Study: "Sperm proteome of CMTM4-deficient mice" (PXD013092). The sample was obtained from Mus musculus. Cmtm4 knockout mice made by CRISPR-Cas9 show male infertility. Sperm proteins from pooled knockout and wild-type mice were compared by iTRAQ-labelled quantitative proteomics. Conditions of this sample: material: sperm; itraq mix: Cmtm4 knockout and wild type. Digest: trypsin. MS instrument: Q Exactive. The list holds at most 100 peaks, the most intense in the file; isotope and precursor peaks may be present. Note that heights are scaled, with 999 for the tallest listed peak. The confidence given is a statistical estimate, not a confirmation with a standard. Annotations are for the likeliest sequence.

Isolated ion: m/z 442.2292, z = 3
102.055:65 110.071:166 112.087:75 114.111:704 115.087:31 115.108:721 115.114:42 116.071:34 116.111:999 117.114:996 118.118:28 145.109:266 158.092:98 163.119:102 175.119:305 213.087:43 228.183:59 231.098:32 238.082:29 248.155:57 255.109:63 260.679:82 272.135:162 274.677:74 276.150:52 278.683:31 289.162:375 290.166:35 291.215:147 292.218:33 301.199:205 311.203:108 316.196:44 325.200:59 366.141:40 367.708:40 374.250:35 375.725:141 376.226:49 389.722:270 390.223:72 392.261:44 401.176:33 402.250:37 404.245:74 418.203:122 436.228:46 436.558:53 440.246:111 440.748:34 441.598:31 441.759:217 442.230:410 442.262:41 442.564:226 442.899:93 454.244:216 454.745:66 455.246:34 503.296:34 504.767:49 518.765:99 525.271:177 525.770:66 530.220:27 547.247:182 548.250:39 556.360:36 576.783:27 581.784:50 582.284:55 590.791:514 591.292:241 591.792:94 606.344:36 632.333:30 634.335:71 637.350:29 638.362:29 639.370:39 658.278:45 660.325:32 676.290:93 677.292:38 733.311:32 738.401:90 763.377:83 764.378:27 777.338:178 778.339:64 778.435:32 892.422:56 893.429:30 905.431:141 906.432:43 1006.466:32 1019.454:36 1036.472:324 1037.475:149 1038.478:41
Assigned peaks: 175.12 (y1), 289.16 (y2), 418.20 (y3), 547.25 (y4), 676.29 (y5), 777.34 (y6), 525.27 (y7++), 276.15 (b1), 274.68 (b2++), 325.20 (b3++), 778.44 (b4), 389.72 (b4++), 454.24 (b5++), 518.77 (b6++), 158.09 (y1-NH3), 272.14 (y2-NH3), 401.18 (y3-NH3), 530.22 (y4-NH3), 658.28 (y5-H2O), 316.20 (b3-H2O++), 248.16 (a1), 436.23 (prec-H2O+++), 436.56 (prec-NH3+++), 442.23 (prec+++), 503.30 (int K(itraq4)TE), 632.33 (int K(itraq4)TEE), 102.06 (immonium E), 112.09 (immonium R-NH3), 145.11 (intact tag), 114.11 (reporter ion), 115.11 (reporter ion), 115.11 (reporter ion), 116.11 (reporter ion), 117.11 (reporter ion), 118.12 (reporter ion isotope), 290.17 (y2 isotope), 390.22 (b4++ isotope), 442.56 (prec+++ isotope), 442.90 (prec+++ 2nd isotope), 454.75 (b5++ isotope), 455.25 (b5++ 2nd isotope), 525.77 (y7++ isotope), 548.25 (y4 isotope), 677.29 (y5 isotope), 778.34 (y6 isotope)
Candidates, best first: {"(itraq4)-MK(itraq4)TEEENR": "99%"}
Molecular formula: C48[13C]6H93N15[15N]2O19S
Calculated mass: 1323.6696 Da
Intensity explained: 64%
Cleavages seen: 7 of 7
Protein: Dynein regulatory complex protein 9 (Iqcg, Q80W32)
Position in protein: 279-286
Organism: Mus musculus
Measured neutral mass: 1323.666 Da
Residues whose order the peaks leave open: none